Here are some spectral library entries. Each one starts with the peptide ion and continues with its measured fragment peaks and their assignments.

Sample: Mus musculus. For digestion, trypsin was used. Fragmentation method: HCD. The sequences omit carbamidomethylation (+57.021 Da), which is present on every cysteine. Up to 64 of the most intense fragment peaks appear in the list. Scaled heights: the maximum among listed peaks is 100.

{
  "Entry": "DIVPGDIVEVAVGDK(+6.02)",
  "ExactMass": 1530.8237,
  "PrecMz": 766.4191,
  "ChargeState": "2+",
  "mz": [1204.648, 1107.599, 1050.580, 935.547, 880.474, 868.453, 822.464, 791.418, 781.407, 734.874, 723.396, 710.369, 702.366, 676.350, 652.364, 650.334, 611.303, 602.827, 594.356, 573.306, 553.307, 507.121, 504.209, 495.286, 482.260, 479.127, 454.265, 449.222, 449.133, 424.248, 404.137, 391.237, 391.145, 383.191, 376.081, 355.197, 328.185, 325.180, 318.183, 318.093, 305.574, 279.097, 270.108, 263.138, 260.196, 260.106, 251.101, 229.154, 229.118, 226.118, 215.138, 201.123, 183.112, 159.091, 155.081, 153.132, 147.112, 136.075, 135.122, 129.102, 120.080, 116.983, 110.071, 102.055],
  "intensity": [53, 20, 10, 7, 5, 7, 31, 9, 13, 8, 20, 8, 7, 5, 4, 13, 9, 42, 11, 9, 19, 33, 4, 16, 11, 6, 6, 4, 16, 10, 16, 8, 7, 21, 40, 22, 9, 13, 7, 15, 17, 6, 38, 6, 14, 8, 5, 4, 88, 5, 4, 100, 5, 9, 10, 6, 8, 4, 7, 8, 9, 4, 5, 4],
  "ion": ["y12+", "y11+", "y10+", "y9+", "", "", "y8+", "", "", "", "y7+", "b7+", "", "", "y13++", "", "int PGDIVE", "y12++", "y6+", "", "", "", "", "y5+", "b5+", "", "a5+", "", "", "y4+", "", "", "", "int PGDI", "", "", "b3+", "y3+", "", "", "", "", "int PGD", "", "", "", "", "", "b2+", "", "", "a2+", "", "", "int PG", "y1+", "", "", "y1-H2O+", "", "", "", "", "imm. E"]
}
Confidence in the match: 99%